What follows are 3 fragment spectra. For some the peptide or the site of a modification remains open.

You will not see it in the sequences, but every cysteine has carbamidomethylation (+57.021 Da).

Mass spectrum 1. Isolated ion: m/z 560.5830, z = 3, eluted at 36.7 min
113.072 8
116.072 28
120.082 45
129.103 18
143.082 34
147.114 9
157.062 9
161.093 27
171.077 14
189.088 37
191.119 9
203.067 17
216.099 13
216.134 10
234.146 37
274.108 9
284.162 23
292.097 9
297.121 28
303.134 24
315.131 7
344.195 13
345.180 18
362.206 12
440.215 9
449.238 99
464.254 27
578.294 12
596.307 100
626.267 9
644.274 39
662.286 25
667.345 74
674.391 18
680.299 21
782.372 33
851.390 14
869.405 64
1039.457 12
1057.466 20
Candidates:
#1 STLSSM[Oxidation]GMSDAFSQSK (very strong, 99%)
Modified residues: oxidation on M6
Measured neutral mass: 1678.727 Da
Stretches of unproven order: S1-T2, L3-M6
Peak labels:
imm. F: 120.082
y1-H2O: 129.103
y1: 147.114
a2: 161.093
b2-H2O: 171.077
b2: 189.088
int SD: 203.067
int SQ: 216.099
y2-H2O: 216.134
y2: 234.146
b3-H2O: 284.162
int SM[Oxidation]G: 292.097
int SQS: 303.134
y3-H2O: 344.195
y3-NH3: 345.180
y3: 362.206
y4: 449.238
y5-H2O: 578.294
y5: 596.307
b7-H2O: 662.286
y6: 667.345
b7: 680.299
y7: 782.372
y8-H2O: 851.390
y8: 869.405
y10-H2O: 1039.457
y10: 1057.466

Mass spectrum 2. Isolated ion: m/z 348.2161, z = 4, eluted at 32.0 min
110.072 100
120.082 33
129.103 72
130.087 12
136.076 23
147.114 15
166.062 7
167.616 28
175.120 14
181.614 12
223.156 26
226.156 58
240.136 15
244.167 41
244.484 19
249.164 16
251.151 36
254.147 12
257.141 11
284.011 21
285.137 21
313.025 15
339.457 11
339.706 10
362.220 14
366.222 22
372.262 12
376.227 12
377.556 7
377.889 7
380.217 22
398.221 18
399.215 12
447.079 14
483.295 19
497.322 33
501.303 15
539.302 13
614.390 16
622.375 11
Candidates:
#1 KLHIFHIEKPK (very strong, 99%)
Modified residues: none
Measured neutral mass: 1388.835 Da
Stretches of unproven order: K1-F5
Peak labels:
imm. H: 110.072
imm. F: 120.082
y1-H2O: 129.103
y1-NH3: 130.087
y1: 147.114
b3-NH3²⁺: 181.614
y2-H2O: 226.156
y2: 244.167
y4²⁺: 251.151
int FH-CO: 257.141
int FH: 285.137
b3-NH3: 362.220
y3: 372.262
y6²⁺: 376.227
b6-NH3²⁺: 380.217
int HIF: 398.221
y4-H2O: 483.295
y4: 501.303
y5: 614.390
b10²⁺: 622.375

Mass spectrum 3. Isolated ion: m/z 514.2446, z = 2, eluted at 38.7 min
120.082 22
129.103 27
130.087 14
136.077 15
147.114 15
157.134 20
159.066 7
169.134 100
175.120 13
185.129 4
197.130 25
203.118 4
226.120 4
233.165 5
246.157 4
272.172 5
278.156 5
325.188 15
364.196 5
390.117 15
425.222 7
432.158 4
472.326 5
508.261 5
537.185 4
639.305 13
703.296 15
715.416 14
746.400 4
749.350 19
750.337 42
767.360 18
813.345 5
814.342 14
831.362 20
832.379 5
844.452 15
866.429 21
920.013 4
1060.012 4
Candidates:
#1 PVQMM[Oxidation]FMK (moderate, 70%)
#2 PVQM[Oxidation]MFMK (very weak, 30%)
These differ only in where the modification sits.
Measured neutral mass: 1026.475 Da
Peak labels (best match):
imm. F: 120.082
y1-H2O: 129.103
y1-NH3: 130.087
y1: 147.114
a2: 169.134
b2: 197.130
y2: 278.156
b3: 325.188
y3: 425.222
y4-CH4SO: 508.261
y5-CH4SO: 639.305
y5: 703.296
b6: 750.337
y6-CH4SO: 767.360
y6-NH3: 814.342
y6: 831.362
y7-CH4SO: 866.429

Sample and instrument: Organism of origin: Homo sapiens. Proteolysis: trypsin. The data were collected using HCD fragmentation.